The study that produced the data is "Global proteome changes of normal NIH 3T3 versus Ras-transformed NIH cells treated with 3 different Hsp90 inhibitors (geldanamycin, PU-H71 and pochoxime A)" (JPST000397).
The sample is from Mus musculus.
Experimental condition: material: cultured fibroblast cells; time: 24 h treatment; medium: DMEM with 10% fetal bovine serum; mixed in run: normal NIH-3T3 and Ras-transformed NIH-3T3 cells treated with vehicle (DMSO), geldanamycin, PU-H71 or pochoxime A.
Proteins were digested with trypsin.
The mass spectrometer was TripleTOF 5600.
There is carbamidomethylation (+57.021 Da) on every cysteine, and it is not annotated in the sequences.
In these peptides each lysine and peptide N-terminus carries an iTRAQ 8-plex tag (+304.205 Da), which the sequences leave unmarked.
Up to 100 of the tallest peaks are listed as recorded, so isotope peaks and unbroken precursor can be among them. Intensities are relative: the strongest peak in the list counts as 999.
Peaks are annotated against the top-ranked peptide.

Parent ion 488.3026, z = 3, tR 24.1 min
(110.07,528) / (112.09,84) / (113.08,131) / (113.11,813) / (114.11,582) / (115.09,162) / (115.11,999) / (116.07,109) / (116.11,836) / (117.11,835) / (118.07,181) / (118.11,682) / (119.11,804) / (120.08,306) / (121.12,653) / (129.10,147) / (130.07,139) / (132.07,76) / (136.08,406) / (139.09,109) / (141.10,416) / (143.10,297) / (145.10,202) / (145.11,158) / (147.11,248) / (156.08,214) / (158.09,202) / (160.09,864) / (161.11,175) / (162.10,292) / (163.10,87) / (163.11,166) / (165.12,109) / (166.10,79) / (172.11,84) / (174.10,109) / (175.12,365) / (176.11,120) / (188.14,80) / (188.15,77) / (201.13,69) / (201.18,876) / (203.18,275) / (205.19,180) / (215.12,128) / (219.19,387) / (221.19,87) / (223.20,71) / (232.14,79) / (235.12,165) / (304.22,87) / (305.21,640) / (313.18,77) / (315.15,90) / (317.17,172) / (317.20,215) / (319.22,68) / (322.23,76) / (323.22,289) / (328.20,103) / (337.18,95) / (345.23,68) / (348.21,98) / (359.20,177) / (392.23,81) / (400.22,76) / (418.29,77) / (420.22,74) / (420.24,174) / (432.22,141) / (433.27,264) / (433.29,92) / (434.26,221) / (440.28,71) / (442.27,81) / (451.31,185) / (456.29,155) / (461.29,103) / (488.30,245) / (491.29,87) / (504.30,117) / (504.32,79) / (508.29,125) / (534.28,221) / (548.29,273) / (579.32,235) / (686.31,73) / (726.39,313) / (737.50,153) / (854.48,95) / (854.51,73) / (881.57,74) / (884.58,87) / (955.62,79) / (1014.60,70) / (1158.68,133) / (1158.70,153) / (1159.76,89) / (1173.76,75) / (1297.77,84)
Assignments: 175.12 y1; 232.14 y2; 345.23 y3; 508.29 y4; 579.32 y5; 726.39 y6; 737.50 b1; 884.58 b2; 955.62 b3; 158.09 y1-NH3; 215.12 y2-NH3; 328.20 y3-NH3; 488.30 precursor³⁺; 112.09 R-NH3 immonium; 136.08 Y immonium; 305.21 cleaved tag; 113.11 reporter; 114.11 reporter; 115.11 reporter; 116.11 reporter; 117.11 reporter; 118.11 reporter; 119.11 reporter; 121.12 reporter
Interpretation: KFAYLGR
Assignment confidence: fairly confident, 90%
Modifications: only the fixed ones
Formula: C55[13C]14H111N17[15N]2O15
Monoisotopic mass: 1461.8917 Da
Mass error: -3.9 ppm